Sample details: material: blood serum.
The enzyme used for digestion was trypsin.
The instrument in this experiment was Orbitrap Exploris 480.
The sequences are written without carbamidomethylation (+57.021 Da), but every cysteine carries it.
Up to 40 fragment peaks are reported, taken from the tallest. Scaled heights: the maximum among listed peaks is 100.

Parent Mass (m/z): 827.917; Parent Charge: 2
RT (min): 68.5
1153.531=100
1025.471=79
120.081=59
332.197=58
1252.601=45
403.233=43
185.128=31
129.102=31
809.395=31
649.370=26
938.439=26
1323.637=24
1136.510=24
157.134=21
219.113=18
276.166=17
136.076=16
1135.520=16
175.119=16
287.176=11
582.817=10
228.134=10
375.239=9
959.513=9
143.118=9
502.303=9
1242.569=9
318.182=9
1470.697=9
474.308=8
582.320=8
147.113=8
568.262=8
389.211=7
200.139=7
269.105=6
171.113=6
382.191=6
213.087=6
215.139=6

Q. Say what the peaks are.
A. 1153.531 y9; 1025.471 y8; 120.081 imm. F; 332.197 b3; 1252.601 y10; 403.233 b4; 185.128 b2; 809.395 y6; 649.370 y5; 938.439 y7; 1323.637 y11; 1136.510 y9-NH3; 157.134 a2; 219.113 internal FA; 276.166 y2; 136.076 imm. Y; 1135.520 y9-H2O; 175.119 y1; 228.134 internal VQ; 375.239 a4; 143.118 internal AV-CO; 502.303 b5; 318.182 internal FAV; 1470.697 y12; 474.308 a5; 568.262 y9-H2O++; 200.139 internal VQ-CO; 171.113 internal AV; 215.139 internal IT

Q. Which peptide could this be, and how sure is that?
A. ALFAVQSECPYITR, 0.99

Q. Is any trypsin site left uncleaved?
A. No missed cleavages.

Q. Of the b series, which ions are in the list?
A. b2, b3, b4 and b5.